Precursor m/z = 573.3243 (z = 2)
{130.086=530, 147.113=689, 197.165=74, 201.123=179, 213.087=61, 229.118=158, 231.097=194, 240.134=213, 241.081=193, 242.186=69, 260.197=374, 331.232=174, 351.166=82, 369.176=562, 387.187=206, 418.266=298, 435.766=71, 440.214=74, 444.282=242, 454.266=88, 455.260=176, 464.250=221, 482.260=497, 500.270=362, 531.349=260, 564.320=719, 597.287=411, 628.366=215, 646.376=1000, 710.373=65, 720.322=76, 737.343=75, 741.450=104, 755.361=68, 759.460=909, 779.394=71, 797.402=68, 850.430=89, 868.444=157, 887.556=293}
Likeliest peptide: EEKIDLSAIK
Est. probability: 0.99
Alternative assignments: none in contention
PTMs: none
Elemental formula: C50H88N12O18
Precursor error: +0.1 ppm
Explained intensity: 87%
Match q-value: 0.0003
Source protein: Myosin light chain 1/3, skeletal muscle isoform (Myl1, P05977)
Protein's organism: Mus musculus
Neutral mass: 1144.634 Da
Order not fixed by the main ion series: none
Fragment ions: y(1)-NH3 at 130.086, y(1) at 147.113, int LS at 201.123, int ID at 229.118, a(2) at 231.097, b(2)-H2O at 241.081, y(2)-H2O at 242.186, y(2) at 260.197, y(3) at 331.232, b(3)-H2O at 369.176, b(3) at 387.187, y(4) at 418.266, y(8)-NH3^2 at 435.766, y(8)^2 at 444.282, b(4)-H2O at 482.260, b(4) at 500.270, y(5) at 531.349, p-H2O^2 at 564.320, b(5)-H2O at 597.287, y(6)-H2O at 628.366, y(6) at 646.376, b(6)-H2O at 710.373, y(7)-H2O at 741.450, y(7) at 759.460, b(7)-H2O at 797.402, b(8)-H2O at 868.444, y(8) at 887.556

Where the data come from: Source organism: Mus musculus. Experimental condition: material: soleus muscle fiber sarcoplasm, laser-microdissected; extract: tryptic digest. The protease used was trypsin. Analysis was carried out on Q Exactive.